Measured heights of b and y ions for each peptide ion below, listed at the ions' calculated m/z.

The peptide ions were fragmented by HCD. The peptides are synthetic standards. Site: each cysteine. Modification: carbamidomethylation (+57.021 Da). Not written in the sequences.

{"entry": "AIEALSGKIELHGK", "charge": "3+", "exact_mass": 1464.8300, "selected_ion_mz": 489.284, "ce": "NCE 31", "msms": [[147.113, 671, "y(1)"], [185.128, 3188, "b(2)"], [204.134, 2270, "y(2)"], [314.171, 1274, "b(3)"], [341.193, 1187, "y(3)"], [385.208, 361, "b(4)"], [412.753, 184, "y(7)++"], [441.264, 1074, "y(8)++"], [454.277, 819, "y(4)"], [484.780, 2968, "y(9)++"], [541.322, 3066, "y(10)++"], [576.840, 3645, "y(11)++"], [583.320, 1113, "y(5)"], [641.362, 9999, "y(12)++"], [696.404, 1946, "y(6)"], [697.904, 497, "y(13)++"], [824.499, 438, "y(7)"], [881.520, 1689, "y(8)"], [968.552, 2939, "y(9)"], [1081.636, 498, "y(10)"]]}

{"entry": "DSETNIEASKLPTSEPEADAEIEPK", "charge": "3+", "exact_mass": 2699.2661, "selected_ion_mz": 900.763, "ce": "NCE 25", "msms": [[147.113, 201, "y(1)"], [203.066, 995, "b(2)"], [244.166, 3825, "y(2)"], [332.109, 1590, "b(3)"], [373.208, 880, "y(3)"], [433.157, 1784, "b(4)"], [486.292, 762, "y(4)"], [538.249, 121, "b(10)++"], [547.199, 1858, "b(5)"], [549.769, 9999, "y(10)++"], [660.284, 3772, "b(6)"], [686.372, 1227, "y(6)"], [693.841, 280, "b(13)++"], [708.330, 82, "y(13)++"], [737.357, 153, "b(14)++"], [756.857, 3144, "y(14)++"], [789.326, 891, "b(7)"], [801.399, 995, "y(7)"], [801.878, 518, "b(15)++"], [813.399, 786, "y(15)++"], [860.363, 645, "b(8)"], [872.436, 1523, "y(8)"], [877.446, 845, "y(16)++"], [920.962, 1107, "y(17)++"], [947.395, 565, "b(9)"], [956.481, 1581, "y(18)++"], [1001.479, 613, "y(9)"], [1021.002, 3320, "y(19)++"], [1075.490, 482, "b(10)"], [1077.544, 1011, "y(20)++"], [1098.531, 8144, "y(10)"], [1134.566, 719, "y(21)++"], [1185.090, 370, "y(22)++"], [1188.574, 2337, "b(11)"], [1227.574, 492, "y(11)"], [1314.606, 683, "y(12)"], [1386.675, 256, "b(13)"], [1415.654, 379, "y(13)"], [1473.707, 127, "b(14)"], [1512.706, 2030, "y(14)"], [1602.749, 658, "b(15)"], [1625.791, 138, "y(15)"]]}

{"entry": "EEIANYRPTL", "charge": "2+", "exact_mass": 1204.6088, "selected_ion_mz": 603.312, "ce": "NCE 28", "msms": [[132.102, 248, "y(1)"], [233.150, 197, "y(2)"], [259.092, 4880, "b(2)"], [330.202, 1267, "y(3)"], [372.177, 780, "b(3)"], [382.208, 109, "y(6)++"], [417.727, 134, "y(7)++"], [443.214, 174, "b(4)"], [474.269, 264, "y(8)++"], [486.303, 1961, "y(4)"], [557.257, 63, "b(5)"], [649.367, 3676, "y(5)"], [720.320, 73, "b(6)"], [763.410, 6777, "y(6)"], [834.447, 9999, "y(7)"], [876.421, 501, "b(7)"], [947.531, 3791, "y(8)"], [1074.521, 70, "b(9)"], [1076.573, 149, "y(9)"]]}

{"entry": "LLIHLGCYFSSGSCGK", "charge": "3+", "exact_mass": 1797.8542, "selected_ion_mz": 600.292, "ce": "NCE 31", "msms": [[147.113, 2885, "y(1)"], [204.134, 799, "y(2)"], [227.175, 2402, "b(2)"], [364.165, 1161, "y(3)"], [404.231, 534, "b(7)++"], [451.197, 1111, "y(4)"], [485.763, 660, "b(8)++"], [508.218, 4309, "y(5)"], [595.250, 4855, "y(6)"], [682.282, 9999, "y(7)"], [807.455, 3337, "b(7)"], [829.351, 2398, "y(8)"], [970.518, 2824, "b(8)"], [1117.586, 785, "b(9)"]]}

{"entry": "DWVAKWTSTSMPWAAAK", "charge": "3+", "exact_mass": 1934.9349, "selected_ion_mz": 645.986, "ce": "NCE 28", "msms": [[147.113, 936, "y(1)"], [218.150, 539, "y(2)"], [289.187, 451, "y(3)"], [302.114, 5351, "b(2)"], [322.182, 3257, "y(6)++"], [360.224, 596, "y(4)"], [387.702, 360, "y(7)++"], [401.182, 1329, "b(3)"], [444.224, 274, "b(7)++"], [472.219, 444, "b(4)"], [546.303, 472, "y(5)"], [600.314, 192, "b(5)"], [643.356, 9999, "y(6)"], [732.869, 754, "y(13)++"], [768.387, 2178, "y(14)++"], [774.397, 1466, "y(7)"], [786.393, 399, "b(6)"], [817.922, 3960, "y(15)++"], [861.429, 2066, "y(8)"], [887.441, 351, "b(7)"], [962.476, 701, "y(9)"], [974.473, 228, "b(8)"], [1049.508, 663, "y(10)"], [1150.556, 279, "y(11)"], [1162.553, 418, "b(10)"], [1293.593, 170, "b(11)"], [1336.635, 207, "y(12)"]]}

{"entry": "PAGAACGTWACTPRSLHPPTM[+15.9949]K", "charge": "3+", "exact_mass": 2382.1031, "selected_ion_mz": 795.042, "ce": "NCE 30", "msms": [[147.113, 1296, "y(1)"], [169.097, 4091, "b(2)"], [226.119, 4628, "b(3)"], [294.148, 806, "y(2)"], [297.156, 5063, "b(4)"], [368.193, 2429, "b(5)"], [492.249, 915, "y(4)"], [528.224, 684, "b(6)"], [589.301, 9999, "y(5)"], [590.319, 2666, "y(10)++"], [756.377, 1245, "y(13)++"], [849.416, 1291, "y(14)++"], [897.912, 4101, "b(17)++"], [899.940, 969, "y(15)++"], [928.451, 3798, "y(16)++"], [1008.466, 3957, "y(17)++"], [1043.985, 4619, "y(18)++"], [1079.503, 1010, "y(19)++"], [1108.014, 4287, "y(20)++"], [1143.532, 3298, "y(21)++"]]}

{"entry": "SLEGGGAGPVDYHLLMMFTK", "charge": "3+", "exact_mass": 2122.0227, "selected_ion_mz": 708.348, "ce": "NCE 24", "msms": [[147.113, 470, "y(1)"], [201.123, 8212, "b(2)"], [248.160, 567, "y(2)"], [330.166, 1742, "b(3)"], [387.187, 467, "b(4)"], [395.229, 573, "y(3)"], [444.209, 332, "b(5)"], [501.230, 302, "b(6)"], [526.269, 372, "y(4)"], [572.267, 352, "b(7)"], [592.304, 702, "y(9)++"], [649.817, 692, "y(10)++"], [657.310, 517, "y(5)"], [747.878, 2335, "y(12)++"], [770.394, 487, "y(6)"], [776.389, 6830, "y(13)++"], [811.907, 2008, "y(14)++"], [840.418, 2337, "y(15)++"], [868.929, 1905, "y(16)++"], [883.478, 594, "y(7)"], [897.439, 9999, "y(17)++"], [961.961, 7416, "y(18)++"], [1020.537, 587, "y(8)"], [1183.600, 532, "y(9)"], [1298.627, 299, "y(10)"], [1494.748, 248, "y(12)"], [1551.770, 336, "y(13)"]]}